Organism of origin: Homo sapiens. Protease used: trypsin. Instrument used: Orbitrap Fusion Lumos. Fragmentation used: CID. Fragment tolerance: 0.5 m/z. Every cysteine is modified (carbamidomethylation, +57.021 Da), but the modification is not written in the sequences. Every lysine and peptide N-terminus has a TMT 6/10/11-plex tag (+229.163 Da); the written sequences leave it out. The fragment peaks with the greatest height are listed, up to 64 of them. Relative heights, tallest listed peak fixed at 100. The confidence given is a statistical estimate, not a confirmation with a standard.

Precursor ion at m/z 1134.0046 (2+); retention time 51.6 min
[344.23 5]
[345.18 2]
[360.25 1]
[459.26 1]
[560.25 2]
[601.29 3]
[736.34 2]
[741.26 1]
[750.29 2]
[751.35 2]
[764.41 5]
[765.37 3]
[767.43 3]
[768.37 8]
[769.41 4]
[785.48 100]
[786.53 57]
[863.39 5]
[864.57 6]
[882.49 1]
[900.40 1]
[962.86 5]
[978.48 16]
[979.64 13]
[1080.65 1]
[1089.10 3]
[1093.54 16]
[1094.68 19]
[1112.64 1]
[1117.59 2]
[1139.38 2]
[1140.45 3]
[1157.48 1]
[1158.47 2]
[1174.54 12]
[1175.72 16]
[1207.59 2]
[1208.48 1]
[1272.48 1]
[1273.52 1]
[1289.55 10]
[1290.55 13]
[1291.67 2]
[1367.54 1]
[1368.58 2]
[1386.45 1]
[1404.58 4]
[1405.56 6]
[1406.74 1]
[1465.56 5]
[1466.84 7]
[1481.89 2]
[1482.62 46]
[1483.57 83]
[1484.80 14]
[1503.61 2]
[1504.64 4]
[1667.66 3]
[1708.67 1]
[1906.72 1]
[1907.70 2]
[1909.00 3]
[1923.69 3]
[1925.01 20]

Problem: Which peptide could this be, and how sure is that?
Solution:
  NPCYVDDNCDPQTVANR | 99%

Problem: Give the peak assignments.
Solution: 344.23 b1, 360.25 y3, 459.26 y4, 601.29 b3, 736.34 a4, 764.41 b4, 765.37 b4 M+1, 767.43 y7-H2O, 768.37 y7-NH3, 769.41 y7-NH3 M+1, 785.48 y7, 786.53 y7 M+1, 863.39 b5, 882.49 y8-H2O, 978.48 b6, 1093.54 b7, 1174.54 y10, 1207.59 b8, 1208.48 b8 M+1, 1289.55 y11, 1367.54 b9, 1404.58 y12, 1465.56 b10-NH3, 1482.62 b10, 1923.69 y16